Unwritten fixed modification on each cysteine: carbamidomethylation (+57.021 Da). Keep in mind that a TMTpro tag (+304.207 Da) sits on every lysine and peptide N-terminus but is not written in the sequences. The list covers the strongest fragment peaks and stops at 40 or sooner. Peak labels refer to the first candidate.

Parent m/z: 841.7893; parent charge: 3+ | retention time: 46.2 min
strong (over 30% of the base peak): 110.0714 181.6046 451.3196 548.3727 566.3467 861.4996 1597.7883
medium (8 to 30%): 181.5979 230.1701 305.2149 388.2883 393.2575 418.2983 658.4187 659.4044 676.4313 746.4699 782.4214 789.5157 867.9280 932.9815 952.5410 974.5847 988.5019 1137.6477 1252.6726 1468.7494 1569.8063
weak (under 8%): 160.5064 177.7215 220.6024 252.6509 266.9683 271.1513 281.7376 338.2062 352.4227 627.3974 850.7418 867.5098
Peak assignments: 110.07 -> immonium H; 305.21 -> intact tag; 418.30 -> b1; 451.32 -> y1; 548.37 -> y2; 658.42 -> y3-H2O; 659.40 -> y3-NH3; 676.43 -> y3; 746.47 -> b5; 789.52 -> y4; 861.50 -> b6; 867.93 -> b13++; 974.58 -> b7; 988.50 -> b15++; 1137.65 -> b8; 1252.67 -> b9; 1468.75 -> b11; 1569.81 -> a12; 1597.79 -> b12
What it could be:
1. LGGTLDLYDTDEHLQPK: 99%
Chemical formula: C100[13C]14H181N23[15N]4O36 | Calculated monoisotopic mass: 2522.3514 Da | Precursor mass error: -2.1 ppm | Share of listed intensity explained: 62% | Cleavages seen: 12 of 16 | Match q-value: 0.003 | From protein: Prolyl 3-hydroxylase OGFOD1 (Ogfod1, Q3U0K8) | Measured neutral mass: 2522.346 Da | Specificity: one end was not made by the enzyme

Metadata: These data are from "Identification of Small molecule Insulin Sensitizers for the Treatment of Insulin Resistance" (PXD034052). The sample comes from Mus musculus. The sample: multiplex: pooled TMTpro-16plex channels of mixed experimental conditions. The proteins had been digested by trypsin. Measured on Orbitrap Eclipse (HCD).